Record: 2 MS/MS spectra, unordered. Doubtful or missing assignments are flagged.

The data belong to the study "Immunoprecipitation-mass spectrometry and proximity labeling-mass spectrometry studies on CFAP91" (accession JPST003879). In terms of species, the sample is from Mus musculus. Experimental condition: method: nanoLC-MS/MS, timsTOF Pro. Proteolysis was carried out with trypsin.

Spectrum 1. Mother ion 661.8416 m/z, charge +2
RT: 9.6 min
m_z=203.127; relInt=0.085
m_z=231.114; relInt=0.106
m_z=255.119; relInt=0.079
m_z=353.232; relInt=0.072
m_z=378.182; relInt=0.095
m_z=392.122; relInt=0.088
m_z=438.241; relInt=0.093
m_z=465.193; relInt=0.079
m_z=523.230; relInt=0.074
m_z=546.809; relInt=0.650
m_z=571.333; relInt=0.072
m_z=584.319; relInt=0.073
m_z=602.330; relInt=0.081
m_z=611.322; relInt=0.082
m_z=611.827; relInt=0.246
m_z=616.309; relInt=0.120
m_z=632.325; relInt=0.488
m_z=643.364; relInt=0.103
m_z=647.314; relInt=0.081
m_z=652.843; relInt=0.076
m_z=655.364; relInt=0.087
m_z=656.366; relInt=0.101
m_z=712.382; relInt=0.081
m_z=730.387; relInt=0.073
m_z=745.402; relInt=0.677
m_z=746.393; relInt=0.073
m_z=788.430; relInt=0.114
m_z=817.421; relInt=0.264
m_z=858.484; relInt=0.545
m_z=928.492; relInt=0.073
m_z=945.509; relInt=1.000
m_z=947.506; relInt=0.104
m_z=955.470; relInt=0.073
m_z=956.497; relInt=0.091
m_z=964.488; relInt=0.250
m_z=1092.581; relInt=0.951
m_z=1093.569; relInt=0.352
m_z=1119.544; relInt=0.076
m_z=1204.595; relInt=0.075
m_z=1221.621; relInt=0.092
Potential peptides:
1) TEFSIIH(cam)YAGK | 90%
Identified fragments: 438.241 is y4, 465.193 is b4, 584.319 is internal IIH(cam)Y, 611.322 is y10++, 632.325 is y5, 652.843 is parent-H2O++, 745.402 is y6, 858.484 is y7, 928.492 is y8-NH3, 945.509 is y8, 1092.581 is y9, 1119.544 is b9, 1204.595 is y10-NH3, 1221.621 is y10

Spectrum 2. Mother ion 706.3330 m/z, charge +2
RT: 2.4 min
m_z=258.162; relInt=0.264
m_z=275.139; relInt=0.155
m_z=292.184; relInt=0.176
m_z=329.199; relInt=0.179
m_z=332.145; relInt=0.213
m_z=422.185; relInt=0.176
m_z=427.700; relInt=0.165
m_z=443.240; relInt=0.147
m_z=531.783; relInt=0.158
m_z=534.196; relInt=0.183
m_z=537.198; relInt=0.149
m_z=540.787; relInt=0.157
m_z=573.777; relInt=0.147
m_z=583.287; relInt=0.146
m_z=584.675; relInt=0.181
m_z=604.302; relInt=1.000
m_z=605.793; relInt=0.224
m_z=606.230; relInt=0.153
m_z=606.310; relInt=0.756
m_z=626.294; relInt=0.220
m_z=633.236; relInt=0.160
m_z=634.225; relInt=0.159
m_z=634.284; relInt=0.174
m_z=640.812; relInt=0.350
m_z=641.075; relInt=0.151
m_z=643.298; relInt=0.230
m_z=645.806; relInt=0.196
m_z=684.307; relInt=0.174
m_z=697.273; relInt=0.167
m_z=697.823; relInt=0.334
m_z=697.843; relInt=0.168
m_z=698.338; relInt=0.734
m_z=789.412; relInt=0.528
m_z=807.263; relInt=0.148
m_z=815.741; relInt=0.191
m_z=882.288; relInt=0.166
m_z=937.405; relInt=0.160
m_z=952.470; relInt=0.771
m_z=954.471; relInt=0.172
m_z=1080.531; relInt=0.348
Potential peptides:
1) MAEQYK(cam)EQAEK | 70%
2) MAEQYKE(cam)QAEK | 20%
Identified fragments (best match): 604.302 is y5, 606.230 is b5-NH3, 640.812 is y10++, 697.823 is parent-NH3++, 789.412 is y6, 937.405 is b7, 952.470 is y7, 1080.531 is y8